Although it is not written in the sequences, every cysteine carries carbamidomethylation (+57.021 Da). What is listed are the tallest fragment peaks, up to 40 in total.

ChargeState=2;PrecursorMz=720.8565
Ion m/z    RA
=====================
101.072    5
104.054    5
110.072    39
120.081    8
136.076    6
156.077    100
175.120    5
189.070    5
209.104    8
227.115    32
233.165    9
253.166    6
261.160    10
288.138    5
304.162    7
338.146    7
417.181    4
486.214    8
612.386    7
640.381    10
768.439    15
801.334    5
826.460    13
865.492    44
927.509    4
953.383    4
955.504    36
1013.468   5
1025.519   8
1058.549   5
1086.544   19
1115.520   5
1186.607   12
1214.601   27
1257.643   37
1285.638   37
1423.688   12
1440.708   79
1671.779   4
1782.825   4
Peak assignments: y1 at 156.077 | y2 at 227.115 | y4 at 486.214 | y6 at 801.334 | b5 at 640.381 | b6 at 826.460 | b7 at 955.504 | b8 at 1086.544 | b9 at 1214.601 | b10 at 1285.638 | y2-18 at 209.104 | y3-17 at 338.146 | b2-17 at 253.166 | a5 at 612.386 | a7 at 927.509 | a8 at 1058.549 | a9 at 1186.607 | a10 at 1257.643 | precursor at 1440.708 | Q immonium at 101.072 | M immonium at 104.054 | H immonium at 110.072
Proposed peptide: LREQIWEMQAH (secure)
Theoretical neutral mass: 1439.6980 Da
Intensity explained: 76%
Cleavages seen: 6 of 10
Cleavage: one end was not made by the enzyme
Order not shown by the fragments: L1-I5

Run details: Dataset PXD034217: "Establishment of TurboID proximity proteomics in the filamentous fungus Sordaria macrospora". Sample origin: Sordaria macrospora. Sample conditions: material: mycelium; medium: Sordaria Westergaard's medium with 50 nM biotin and 40 mg/L arginine; time: 4 days growth; treatment: biotin boost 10 µM, 30 min; extract: biotin affinity purification (Strep-Tactin). Protein digestion was performed with trypsin. Spectrometer: Q Exactive HF. The peak lists were processed by MaxQuant, which moves fragments of known charge to their 1+ m/z.